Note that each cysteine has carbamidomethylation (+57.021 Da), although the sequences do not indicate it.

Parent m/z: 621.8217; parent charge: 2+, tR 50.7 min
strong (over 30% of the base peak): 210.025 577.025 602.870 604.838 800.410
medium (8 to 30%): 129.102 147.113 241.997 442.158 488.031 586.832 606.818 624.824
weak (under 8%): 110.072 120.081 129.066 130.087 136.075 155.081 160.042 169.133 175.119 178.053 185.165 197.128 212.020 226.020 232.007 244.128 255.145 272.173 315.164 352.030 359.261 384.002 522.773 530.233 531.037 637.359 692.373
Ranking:
1. GAADKYYDLVK: high, 99%
Precursor mass error: -0.3 ppm
Explained intensity: 17%
Bond coverage: 5 of 10
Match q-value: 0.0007
Source protein: Uncharacterized protein (CHLRE_09g405500v5, A0A2K3DF70)
Location: 108-118
Observed mass: 1241.629 Da
Stretches of unproven order: G1-A2, A3-K5, Y7-D8, L9-V10
Matched peaks: 129.07 [b2] | 129.10 [y1-H2O] | 130.09 [y1-NH3] | 136.08 [Y immonium] | 147.11 [y1] | 359.26 [y3] | 637.36 [y5] | 800.41 [y6]

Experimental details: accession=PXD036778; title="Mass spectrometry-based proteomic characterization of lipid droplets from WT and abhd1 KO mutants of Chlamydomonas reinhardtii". Species of origin: Chlamydomonas reinhardtii. Sample details: material: isolated lipid droplets; treatment: nitrogen starvation; genotype: wild type. Digestion protease: trypsin. Acquisition was done on Q Exactive HF.